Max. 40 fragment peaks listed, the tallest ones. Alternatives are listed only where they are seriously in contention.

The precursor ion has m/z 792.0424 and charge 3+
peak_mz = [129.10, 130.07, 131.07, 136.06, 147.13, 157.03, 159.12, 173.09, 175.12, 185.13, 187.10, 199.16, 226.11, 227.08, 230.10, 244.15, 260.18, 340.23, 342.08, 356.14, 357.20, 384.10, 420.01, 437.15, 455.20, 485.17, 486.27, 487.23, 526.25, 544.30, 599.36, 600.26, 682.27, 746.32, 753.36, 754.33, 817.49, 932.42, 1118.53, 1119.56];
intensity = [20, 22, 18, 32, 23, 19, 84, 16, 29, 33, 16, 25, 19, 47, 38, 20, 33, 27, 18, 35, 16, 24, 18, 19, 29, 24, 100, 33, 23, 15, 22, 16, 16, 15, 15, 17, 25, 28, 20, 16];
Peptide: SAAATAALDPEEEWDAM[Oxidation]LPELK
Posterior probability: 99%
Also possible: -
Formula: C103H160N24O38S
Error: +0.3 ppm
Taxon: Mus musculus
Measured neutral mass: 2373.105 Da
Order not fixed by the main ion series: S1-A3, A4-A7, L8-P10, P19-E20
Interpreted peaks: y1-H2O = 129.10; y1-NH3 = 130.07; y1 = 147.13; immonium W = 159.12; b3 = 230.10; y2 = 260.18; b5-H2O = 384.10; b6-H2O = 455.20; y4 = 486.27; y4 isotope = 487.23; b7-H2O = 526.25; b7 = 544.30; y5 = 599.36; y6 = 746.32; y12++ = 753.36; b9-H2O = 754.33; y7 = 817.49; y8 = 932.42; y9 = 1118.53; y9 isotope = 1119.56

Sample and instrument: Sample organism: Mus musculus. Conditions of this sample: material: endothelial cells. The mass spectrometer was Orbitrap Fusion Lumos. Expect fragment mass errors of up to 0.5 m/z.